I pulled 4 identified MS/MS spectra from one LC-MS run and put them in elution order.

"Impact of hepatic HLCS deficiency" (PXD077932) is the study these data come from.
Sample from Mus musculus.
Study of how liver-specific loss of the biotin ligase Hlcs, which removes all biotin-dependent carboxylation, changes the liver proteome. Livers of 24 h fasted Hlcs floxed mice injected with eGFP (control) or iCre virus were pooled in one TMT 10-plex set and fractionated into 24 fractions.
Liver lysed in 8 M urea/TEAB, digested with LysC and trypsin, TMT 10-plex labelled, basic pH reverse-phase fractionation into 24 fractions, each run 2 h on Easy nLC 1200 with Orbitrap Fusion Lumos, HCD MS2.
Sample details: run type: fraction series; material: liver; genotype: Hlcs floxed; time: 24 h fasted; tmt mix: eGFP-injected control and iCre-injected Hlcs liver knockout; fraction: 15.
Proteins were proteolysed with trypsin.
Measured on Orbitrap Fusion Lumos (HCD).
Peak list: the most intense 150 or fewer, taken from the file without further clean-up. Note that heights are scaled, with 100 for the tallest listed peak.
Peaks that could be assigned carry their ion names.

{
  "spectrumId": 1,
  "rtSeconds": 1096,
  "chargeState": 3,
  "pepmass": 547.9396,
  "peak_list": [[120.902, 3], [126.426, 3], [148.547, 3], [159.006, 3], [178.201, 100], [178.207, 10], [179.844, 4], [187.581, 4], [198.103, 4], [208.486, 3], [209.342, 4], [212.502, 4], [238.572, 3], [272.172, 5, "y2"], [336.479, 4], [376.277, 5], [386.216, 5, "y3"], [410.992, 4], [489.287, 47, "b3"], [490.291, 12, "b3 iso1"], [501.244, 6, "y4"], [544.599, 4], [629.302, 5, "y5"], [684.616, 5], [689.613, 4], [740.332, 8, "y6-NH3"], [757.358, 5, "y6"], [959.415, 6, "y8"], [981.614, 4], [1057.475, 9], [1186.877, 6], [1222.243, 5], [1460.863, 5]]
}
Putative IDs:
* [+229.1629]-TTGPPSDQQDNPR [near certain]

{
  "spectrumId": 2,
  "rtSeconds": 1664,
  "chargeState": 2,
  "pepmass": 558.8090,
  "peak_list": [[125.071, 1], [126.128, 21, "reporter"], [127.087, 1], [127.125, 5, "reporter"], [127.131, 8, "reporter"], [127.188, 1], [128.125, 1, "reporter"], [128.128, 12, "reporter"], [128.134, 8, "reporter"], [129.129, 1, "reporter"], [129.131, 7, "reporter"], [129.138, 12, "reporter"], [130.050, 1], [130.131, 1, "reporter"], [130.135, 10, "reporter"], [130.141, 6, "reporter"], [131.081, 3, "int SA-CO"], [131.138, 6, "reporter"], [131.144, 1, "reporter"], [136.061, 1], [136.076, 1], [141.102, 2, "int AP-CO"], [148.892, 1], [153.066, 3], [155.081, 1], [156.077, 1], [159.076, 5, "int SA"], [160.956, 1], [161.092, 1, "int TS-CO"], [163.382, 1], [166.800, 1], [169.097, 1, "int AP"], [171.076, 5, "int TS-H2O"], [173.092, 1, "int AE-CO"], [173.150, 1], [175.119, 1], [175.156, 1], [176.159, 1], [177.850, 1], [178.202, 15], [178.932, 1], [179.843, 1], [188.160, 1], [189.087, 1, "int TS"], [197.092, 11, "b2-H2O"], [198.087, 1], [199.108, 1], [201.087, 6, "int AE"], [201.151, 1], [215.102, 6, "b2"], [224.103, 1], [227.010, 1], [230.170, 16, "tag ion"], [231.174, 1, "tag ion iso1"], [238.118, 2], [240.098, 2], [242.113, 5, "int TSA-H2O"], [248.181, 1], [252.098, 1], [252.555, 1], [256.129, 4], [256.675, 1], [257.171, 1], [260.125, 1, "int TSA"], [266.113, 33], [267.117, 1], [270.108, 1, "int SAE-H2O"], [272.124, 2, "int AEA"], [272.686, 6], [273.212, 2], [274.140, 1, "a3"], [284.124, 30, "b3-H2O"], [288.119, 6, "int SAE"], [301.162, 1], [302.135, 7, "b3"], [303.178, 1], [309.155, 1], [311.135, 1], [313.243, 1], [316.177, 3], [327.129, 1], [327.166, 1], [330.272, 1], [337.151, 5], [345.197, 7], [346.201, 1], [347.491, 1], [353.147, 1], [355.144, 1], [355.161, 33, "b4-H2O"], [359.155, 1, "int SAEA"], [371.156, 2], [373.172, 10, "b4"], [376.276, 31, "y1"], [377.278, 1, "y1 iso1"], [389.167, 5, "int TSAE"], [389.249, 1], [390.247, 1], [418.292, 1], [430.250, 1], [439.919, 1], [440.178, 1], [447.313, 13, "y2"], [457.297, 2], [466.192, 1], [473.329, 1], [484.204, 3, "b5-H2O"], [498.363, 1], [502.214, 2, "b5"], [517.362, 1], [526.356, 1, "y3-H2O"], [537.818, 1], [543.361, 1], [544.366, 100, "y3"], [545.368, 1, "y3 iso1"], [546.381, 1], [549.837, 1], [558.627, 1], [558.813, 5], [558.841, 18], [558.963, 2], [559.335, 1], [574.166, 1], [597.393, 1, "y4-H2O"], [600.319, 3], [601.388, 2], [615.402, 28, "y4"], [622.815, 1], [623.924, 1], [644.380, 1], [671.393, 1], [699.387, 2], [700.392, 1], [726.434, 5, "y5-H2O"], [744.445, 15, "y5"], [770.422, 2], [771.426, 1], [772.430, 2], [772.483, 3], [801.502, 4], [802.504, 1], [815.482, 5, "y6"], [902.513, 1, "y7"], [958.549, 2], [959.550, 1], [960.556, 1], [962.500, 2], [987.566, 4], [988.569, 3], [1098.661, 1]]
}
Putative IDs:
* [+42.0106]-ATSAEAPAK[+229.1629] [near certain]

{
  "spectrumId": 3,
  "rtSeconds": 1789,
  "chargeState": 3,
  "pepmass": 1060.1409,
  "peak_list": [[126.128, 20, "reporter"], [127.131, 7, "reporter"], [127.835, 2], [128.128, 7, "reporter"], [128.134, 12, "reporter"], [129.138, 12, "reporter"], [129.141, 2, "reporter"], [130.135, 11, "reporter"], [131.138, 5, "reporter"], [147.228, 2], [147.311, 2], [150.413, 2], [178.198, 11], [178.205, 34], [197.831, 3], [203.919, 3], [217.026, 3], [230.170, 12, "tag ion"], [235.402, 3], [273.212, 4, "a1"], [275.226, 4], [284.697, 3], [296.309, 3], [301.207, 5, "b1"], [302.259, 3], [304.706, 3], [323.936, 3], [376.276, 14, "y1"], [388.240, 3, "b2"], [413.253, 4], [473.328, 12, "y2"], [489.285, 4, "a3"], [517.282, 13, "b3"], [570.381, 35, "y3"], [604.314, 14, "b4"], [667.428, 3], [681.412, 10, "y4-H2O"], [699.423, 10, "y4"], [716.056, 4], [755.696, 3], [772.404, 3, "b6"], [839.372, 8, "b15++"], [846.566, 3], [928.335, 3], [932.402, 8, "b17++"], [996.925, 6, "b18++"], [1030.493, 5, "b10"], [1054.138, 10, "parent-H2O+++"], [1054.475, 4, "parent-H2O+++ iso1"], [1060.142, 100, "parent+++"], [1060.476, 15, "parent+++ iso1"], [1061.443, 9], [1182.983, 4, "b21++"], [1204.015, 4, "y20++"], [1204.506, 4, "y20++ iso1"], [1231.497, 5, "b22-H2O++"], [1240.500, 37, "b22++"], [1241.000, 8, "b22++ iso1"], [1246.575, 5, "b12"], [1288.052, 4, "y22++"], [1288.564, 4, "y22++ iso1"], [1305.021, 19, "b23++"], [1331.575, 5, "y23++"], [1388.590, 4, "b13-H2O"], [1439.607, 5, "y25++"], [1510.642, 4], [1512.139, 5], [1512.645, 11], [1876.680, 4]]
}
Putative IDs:
* [+229.1629]-ASESPAGGGSSEC[+57.0215]RDGEEEENDEPPK[+229.1629] [near certain]

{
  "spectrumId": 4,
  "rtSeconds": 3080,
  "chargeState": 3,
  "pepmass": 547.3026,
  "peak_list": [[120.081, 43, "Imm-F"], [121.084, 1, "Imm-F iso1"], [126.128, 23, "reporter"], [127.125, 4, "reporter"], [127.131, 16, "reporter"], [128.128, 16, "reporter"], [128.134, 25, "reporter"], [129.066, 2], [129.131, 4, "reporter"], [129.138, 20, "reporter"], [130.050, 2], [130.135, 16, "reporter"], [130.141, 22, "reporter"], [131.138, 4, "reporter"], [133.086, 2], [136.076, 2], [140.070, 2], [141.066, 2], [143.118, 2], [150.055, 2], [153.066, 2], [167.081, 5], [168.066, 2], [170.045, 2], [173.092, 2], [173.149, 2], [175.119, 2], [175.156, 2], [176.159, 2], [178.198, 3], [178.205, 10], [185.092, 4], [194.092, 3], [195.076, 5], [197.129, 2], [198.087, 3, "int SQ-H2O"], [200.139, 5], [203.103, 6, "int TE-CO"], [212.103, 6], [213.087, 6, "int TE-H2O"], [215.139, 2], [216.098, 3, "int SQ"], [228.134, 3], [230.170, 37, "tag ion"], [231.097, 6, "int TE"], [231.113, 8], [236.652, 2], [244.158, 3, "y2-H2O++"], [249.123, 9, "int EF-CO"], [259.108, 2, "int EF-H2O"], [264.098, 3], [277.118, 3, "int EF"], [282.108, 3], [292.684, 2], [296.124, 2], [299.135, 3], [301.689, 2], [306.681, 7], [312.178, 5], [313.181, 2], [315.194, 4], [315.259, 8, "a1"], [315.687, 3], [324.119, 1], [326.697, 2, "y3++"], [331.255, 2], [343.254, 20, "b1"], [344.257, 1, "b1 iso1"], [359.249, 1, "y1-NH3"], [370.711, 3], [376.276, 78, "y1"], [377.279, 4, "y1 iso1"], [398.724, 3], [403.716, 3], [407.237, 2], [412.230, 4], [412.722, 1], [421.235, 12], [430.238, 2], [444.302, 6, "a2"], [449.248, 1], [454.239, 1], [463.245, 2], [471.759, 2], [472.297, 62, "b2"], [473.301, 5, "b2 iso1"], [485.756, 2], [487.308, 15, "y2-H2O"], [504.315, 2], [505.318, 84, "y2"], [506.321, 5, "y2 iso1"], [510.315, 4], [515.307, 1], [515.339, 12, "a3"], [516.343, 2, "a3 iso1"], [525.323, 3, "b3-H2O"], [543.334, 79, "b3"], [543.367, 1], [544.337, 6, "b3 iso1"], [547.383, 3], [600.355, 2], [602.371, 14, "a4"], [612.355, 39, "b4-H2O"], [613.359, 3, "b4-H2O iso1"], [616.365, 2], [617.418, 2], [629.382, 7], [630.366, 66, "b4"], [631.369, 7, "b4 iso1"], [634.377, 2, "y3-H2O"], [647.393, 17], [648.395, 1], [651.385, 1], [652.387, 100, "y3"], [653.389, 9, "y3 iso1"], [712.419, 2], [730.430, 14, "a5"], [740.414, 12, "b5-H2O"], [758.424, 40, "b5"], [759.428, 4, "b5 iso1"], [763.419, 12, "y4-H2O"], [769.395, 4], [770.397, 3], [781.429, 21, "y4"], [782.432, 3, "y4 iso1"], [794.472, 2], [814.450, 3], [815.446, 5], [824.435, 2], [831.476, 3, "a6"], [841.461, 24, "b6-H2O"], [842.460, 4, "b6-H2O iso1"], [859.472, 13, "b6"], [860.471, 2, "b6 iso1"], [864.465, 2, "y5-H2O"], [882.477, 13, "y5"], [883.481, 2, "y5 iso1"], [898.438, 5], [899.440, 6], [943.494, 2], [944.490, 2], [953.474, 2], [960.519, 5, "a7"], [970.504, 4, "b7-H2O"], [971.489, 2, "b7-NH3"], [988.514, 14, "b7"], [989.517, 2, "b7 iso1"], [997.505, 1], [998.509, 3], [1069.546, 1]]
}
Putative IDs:
* [+229.1629]-IEASQTEFEK[+229.1629] [near certain]